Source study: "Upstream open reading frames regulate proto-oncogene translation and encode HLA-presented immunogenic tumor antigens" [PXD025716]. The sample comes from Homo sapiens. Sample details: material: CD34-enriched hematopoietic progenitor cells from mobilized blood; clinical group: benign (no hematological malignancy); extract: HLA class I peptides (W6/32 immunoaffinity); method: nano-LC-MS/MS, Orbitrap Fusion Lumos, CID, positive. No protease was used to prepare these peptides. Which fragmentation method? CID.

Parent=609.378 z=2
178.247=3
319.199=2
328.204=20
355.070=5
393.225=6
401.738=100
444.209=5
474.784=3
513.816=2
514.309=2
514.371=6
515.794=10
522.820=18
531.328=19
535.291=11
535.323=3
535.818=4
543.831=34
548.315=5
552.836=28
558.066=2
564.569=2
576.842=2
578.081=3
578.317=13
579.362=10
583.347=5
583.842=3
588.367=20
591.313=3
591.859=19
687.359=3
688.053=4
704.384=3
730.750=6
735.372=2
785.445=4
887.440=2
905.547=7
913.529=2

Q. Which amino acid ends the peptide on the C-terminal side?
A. L/I = leucine or isoleucine.

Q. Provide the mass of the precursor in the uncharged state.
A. From (m/z − 1.00728) × 2 we get 1216.741 Da.

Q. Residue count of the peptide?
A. Number of residues: 9.

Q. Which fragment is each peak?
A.
514.371: y4
905.547: y7
531.328: y8++
704.384: b5
543.831: b8++
687.359: b5-NH3
913.529: b7-NH3
535.323: b8-NH3++

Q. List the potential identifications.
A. RRVYEILRL
Probability: 99%
Close rivals: none

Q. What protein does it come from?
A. Histone acetyltransferase type B catalytic subunit (HAT1, O14929), residues 329 to 337.